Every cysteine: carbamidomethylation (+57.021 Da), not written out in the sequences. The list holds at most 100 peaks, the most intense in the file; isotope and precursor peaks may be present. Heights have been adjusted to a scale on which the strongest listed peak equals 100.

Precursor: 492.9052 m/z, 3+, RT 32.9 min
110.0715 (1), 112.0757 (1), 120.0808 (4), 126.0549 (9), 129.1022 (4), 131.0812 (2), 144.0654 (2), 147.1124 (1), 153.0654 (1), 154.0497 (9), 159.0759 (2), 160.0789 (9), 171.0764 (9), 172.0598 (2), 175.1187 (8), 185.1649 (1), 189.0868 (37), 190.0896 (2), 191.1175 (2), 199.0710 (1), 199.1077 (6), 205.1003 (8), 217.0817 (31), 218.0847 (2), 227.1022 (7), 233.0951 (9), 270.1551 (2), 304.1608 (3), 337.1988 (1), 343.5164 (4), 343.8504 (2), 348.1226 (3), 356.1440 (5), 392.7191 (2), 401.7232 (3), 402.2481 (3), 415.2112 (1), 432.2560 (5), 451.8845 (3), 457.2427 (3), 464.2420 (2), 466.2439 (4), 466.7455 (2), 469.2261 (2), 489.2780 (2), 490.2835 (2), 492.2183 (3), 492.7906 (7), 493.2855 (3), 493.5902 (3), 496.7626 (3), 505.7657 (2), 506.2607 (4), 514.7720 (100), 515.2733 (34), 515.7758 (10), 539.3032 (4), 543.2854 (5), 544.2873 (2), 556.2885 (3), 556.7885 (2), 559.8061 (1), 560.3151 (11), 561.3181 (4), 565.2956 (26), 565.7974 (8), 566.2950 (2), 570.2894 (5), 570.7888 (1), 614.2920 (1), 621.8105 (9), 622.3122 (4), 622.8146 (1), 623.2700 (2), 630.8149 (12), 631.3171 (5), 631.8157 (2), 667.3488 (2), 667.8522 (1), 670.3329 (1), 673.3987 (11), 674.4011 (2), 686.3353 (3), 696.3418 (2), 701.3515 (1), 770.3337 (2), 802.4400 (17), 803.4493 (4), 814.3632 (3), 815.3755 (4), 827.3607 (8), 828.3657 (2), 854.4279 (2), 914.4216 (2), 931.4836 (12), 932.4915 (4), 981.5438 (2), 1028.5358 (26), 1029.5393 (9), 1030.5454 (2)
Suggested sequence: SEMTPEELQKRE - 0.99
Modified residues: none
Theoretical neutral mass: 1475.6926 Da
Precursor error: +0.8 ppm
Cleavages seen: 9 of 11
Taxon: Homo sapiens
Measured neutral mass: 1475.694 Da
Fragment matches: y8++ (514.7720); a2+ (189.0868); y8++ iso1 (515.2733); b2+ (217.0817); y8+ (1028.5358); y9++ (565.2956); y6+ (802.4400); y10++ (630.8149); y7+ (931.4836); y4+ (560.3151); y5+ (673.3987); y8++ iso2 (515.7758); internal MT (233.0951); y8+ iso1 (1029.5393); y10-H2O++ (621.8105); internal MT-CO (205.1003); y9++ iso1 (565.7974); internal PE (227.1022); internal TP (199.1077); y4-NH3+ (543.2854); y10++ iso1 (631.3171); internal PEE (356.1440); y3+ (432.2560); y4+ iso1 (561.3181); y7+ iso1 (932.4915); y10-H2O++ iso1 (622.3122); y8-NH3++ (506.2607); y6+ iso1 (803.4493); y7++ (466.2439); y6++ (401.7232); y9-H2O++ (556.2885); y2+ (304.1608); y11-H2O++ (686.3353); b3+ (348.1226); y7-H2O++ (457.2427); y9++ iso2 (566.2950); y8-H2O++ (505.7657); internal PEEL (469.2261); y8+ iso2 (1030.5454); y5+ iso1 (674.4011); y10++ iso2 (631.8157); y9-H2O++ iso1 (556.7885); y7++ iso1 (466.7455); a2+ iso1 (190.0896); y4-NH3+ iso1 (544.2873); y6-H2O++ (392.7191); b2+ iso1 (218.0847); y10-H2O++ iso2 (622.8146); y5++ (337.1988); b2-H2O+ (199.0710)

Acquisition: This sample is of Homo sapiens origin. MS/MS fragmentation: HCD.